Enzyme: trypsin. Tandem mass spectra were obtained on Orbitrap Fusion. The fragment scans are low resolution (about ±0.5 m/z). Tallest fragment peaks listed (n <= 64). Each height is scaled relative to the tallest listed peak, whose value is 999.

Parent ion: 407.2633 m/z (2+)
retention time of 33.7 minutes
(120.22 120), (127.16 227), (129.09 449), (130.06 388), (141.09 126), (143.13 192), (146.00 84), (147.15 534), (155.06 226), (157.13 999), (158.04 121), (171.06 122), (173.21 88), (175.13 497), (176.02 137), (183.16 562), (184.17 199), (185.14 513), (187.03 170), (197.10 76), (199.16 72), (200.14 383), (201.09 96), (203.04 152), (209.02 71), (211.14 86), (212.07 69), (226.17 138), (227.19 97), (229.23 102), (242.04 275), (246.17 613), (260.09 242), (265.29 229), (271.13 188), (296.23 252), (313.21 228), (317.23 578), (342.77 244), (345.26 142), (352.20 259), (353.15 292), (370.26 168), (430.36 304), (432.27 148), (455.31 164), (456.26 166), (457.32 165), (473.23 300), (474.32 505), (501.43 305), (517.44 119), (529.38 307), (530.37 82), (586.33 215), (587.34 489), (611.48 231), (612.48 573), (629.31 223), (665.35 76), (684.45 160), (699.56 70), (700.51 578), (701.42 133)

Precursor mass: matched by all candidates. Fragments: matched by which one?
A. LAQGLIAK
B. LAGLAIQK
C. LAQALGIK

C fits best. Matched b and y fragment ions: 7 for A, 5 for B and 9 for C.

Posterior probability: 99%
Labelled peaks: 157.13 a2, 317.23 y3, 700.51 y7, 147.15 y1, 185.14 b2, 129.09 y1-H2O, 501.43 y5, 430.36 y4, 296.23 b3-NH3, 260.09 y2, 313.21 b3, 629.31 y6, 701.42 y7 13C